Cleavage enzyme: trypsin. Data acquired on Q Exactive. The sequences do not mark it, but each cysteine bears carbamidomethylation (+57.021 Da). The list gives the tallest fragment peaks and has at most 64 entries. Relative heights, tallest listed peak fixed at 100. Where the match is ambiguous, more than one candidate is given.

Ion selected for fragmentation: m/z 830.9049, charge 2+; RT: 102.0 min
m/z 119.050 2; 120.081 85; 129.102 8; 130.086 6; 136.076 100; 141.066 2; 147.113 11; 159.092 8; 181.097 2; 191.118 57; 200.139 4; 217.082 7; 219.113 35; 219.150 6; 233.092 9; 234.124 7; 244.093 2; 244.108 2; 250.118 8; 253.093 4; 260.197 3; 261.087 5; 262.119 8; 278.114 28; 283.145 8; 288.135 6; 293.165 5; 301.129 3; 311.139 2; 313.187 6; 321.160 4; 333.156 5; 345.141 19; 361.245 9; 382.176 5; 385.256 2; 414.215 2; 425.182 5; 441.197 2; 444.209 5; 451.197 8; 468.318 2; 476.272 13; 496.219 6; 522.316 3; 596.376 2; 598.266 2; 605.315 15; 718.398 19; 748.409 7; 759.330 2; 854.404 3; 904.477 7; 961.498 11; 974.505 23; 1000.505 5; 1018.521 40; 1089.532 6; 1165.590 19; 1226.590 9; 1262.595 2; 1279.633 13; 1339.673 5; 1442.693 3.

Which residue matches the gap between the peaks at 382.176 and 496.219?
Here the gap is 114.043, a match for asparagine (N) with its residue mass of 114.043.

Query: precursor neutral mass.
1659.795 Da, calculated as (m/z − 1.00728) × 2.

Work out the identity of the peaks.
y1 +K 147.11
y2 +I 260.20
y3 +T 361.25
y4 +D 476.27
y5 +E 605.32
y6 +L 718.40
y7 +W 904.48
y8 +G 961.50
y9 +G 1018.52
y10 +F 1165.59
y11 +N 1279.63
y12 +Y 1442.69
b2 +AF 219.11
b3 +Y 382.18
b4 +N 496.22
y1-H2O 129.10
y1-NH3 130.09
y9-H2O 1000.51
y11-NH3 1262.60
a2 191.12
internal NF-CO 234.12
internal GW 244.11
internal YN-CO 250.12
internal NF 262.12
internal YN 278.11
internal FY-CO 283.15
internal GGW 301.13
internal FY 311.14
internal GGWL 414.22
internal FYN 425.18
Imm-F 120.08
Imm-Y 136.08
Imm-W 159.09

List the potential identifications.
AFYNFGGWLEDTIK - 99%
Probable co-eluting peptide: TDQVIQALVALIHDPEPEHPLR (3+, m/z 831.12): b2 217.08, b3 345.14, y3 385.26, b4 444.21, y4 522.32, y6 748.41, y8 974.51, y9 1089.53, y10 1226.59, y11 1339.67